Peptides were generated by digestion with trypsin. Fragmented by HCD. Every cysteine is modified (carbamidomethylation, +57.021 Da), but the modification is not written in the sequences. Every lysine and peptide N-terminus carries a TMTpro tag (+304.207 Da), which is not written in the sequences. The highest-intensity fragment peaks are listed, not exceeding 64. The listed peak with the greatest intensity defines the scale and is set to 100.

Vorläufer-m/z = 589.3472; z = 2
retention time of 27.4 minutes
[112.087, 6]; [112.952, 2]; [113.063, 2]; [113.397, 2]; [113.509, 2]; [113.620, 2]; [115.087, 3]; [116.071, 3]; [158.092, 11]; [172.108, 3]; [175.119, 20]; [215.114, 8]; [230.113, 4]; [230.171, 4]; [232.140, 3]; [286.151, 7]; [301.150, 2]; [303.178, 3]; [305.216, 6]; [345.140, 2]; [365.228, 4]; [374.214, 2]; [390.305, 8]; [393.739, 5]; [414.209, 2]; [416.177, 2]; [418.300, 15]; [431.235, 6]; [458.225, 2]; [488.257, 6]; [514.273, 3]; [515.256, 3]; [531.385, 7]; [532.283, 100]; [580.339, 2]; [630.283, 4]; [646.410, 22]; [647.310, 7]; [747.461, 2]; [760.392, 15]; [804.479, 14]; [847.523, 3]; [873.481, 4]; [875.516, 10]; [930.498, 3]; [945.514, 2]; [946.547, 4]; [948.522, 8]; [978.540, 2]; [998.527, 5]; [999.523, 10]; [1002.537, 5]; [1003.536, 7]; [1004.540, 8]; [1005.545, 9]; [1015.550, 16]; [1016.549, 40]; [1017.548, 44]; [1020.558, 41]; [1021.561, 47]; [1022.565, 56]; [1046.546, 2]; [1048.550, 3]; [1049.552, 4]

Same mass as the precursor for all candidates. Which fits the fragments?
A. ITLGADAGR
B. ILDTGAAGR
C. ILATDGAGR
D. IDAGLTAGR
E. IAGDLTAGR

Option B.

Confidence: 99%
Peak identities: 175.12 y1; 232.14 y2; 303.18 y3; 374.21 y4; 431.24 y5; 532.28 y6; 647.31 y7; 760.39 y8; 418.30 b1; 531.39 b2; 646.41 b3; 747.46 b4; 804.48 b5; 875.52 b6; 946.55 b7; 158.09 y1-17; 215.11 y2-17; 286.15 y3-17; 414.21 y5-17; 514.27 y6-18; 515.26 y6-17; 630.28 y7-17; 390.31 a1; 847.52 a6; 580.34 precursor-18^2+; 230.11 TGA internal; 301.15 TGAA internal; 345.14 DTGA internal; 112.09 imm(R-17); 305.22 whole tag